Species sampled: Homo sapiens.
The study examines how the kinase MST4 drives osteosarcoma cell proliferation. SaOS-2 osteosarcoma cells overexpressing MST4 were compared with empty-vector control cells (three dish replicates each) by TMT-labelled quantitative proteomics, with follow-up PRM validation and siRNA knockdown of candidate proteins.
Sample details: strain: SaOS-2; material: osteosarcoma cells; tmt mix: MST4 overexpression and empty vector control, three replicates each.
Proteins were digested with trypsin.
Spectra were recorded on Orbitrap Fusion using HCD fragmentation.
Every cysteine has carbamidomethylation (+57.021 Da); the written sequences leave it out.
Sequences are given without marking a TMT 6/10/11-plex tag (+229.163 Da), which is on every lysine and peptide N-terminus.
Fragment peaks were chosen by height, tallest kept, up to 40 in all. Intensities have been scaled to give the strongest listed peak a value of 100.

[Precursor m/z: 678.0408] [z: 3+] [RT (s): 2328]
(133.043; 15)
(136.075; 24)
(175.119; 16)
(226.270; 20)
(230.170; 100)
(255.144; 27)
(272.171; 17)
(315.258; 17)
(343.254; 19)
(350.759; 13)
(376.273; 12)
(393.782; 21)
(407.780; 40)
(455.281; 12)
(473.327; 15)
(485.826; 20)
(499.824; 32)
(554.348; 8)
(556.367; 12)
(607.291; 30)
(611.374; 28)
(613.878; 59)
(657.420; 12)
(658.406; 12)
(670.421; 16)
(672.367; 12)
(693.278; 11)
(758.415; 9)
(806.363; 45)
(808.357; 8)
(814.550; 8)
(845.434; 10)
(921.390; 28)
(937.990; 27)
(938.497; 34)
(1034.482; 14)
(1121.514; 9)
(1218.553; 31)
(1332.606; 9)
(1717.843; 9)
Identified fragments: 133.043 -> immonium C(cam) | 175.119 -> y1 | 230.170 -> cleaved tag | 255.144 -> y2-NH3 | 272.171 -> y2 | 315.258 -> a1 | 343.254 -> b1 | 350.759 -> b2 2+ | 407.780 -> b3 2+ | 499.824 -> b5 2+ | 556.367 -> b6 2+ | 613.878 -> b7 2+ | 670.421 -> b8 2+ | 672.367 -> precursor-NH3 3+ | 693.278 -> y5 | 806.363 -> y6 | 814.550 -> b3 | 845.434 -> y12 2+ | 921.390 -> y7 | 1034.482 -> y8 | 1121.514 -> y9 | 1218.553 -> y10 | 1332.606 -> y11
Ranked matches:
* IKNPSIDLCTCPR | high, 99%
Formula: C81[13C]8H152N22[15N]2O25S2; Mass error: -0.3 ppm; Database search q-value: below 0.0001; From protein: Putative ATP-dependent RNA helicase DHX57 (DHX57, Q6P158); Position in protein: 1359-1371; Observed mass: 2031.101 Da; Order not shown by the fragments: C9-C11